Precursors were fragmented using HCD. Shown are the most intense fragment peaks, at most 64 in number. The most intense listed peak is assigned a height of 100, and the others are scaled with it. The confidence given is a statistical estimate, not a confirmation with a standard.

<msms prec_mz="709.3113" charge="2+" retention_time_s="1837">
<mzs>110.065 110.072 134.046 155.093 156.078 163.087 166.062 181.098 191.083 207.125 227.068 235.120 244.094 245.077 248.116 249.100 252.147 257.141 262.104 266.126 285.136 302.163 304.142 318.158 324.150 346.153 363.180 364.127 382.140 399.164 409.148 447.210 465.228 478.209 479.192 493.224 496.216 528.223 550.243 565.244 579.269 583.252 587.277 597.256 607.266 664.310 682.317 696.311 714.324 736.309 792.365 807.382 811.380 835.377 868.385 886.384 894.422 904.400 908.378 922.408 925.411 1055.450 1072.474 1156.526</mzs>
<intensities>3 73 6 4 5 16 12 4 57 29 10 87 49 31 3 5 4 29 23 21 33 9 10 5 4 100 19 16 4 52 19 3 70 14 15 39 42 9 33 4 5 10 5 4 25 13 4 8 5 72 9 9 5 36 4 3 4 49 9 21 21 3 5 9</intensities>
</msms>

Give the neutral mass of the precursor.
By the relation M = (m/z − 1.00728) × 2, M is 1416.608 Da.

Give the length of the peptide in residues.
13 residues long.

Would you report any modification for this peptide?
Yes. On the peptide: cyclisation to pyroglutamate on the N-terminus.

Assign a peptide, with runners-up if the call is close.
* (-17.03)-QPHFGGEVSPHQD | 0.99

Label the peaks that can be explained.
110.072 imm. H, 134.046 y1, 181.098 a2, 191.083 b2-H2O, 207.125 internal PH-CO, 235.120 internal PH, 244.094 y2-H2O, 245.077 y2-NH3, 257.141 internal HF-CO, 262.104 y2, 266.126 internal HQ, 285.136 internal HF, 318.158 a3, 346.153 b3, 363.180 internal PHQ, 382.140 y3-NH3, 399.164 y3, 465.228 a4, 478.209 y4-H2O, 479.192 y4-NH3, 493.224 b4, 496.216 y4, 528.223 y10-NH3^2, 550.243 b5, 565.244 y5-H2O, 579.269 a6, 583.252 y5, 607.266 b6, 664.310 y6-H2O, 682.317 y6, 736.309 b7, 807.382 a8, 835.377 b8, 868.385 y8, 904.400 b9-H2O, 908.378 y9-NH3, 922.408 b9, 925.411 y9, 1055.450 y10-NH3, 1072.474 y10, 1156.526 b11

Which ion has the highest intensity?
At m/z 346.153 the ion is b3, which denotes the first 3 residues (QPH), charge 1+.

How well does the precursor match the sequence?
Theoretical m/z 709.3102; mass error +1.6 ppm.

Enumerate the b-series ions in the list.
b3, b4, b5, b6, b7, b8, b9 and b11.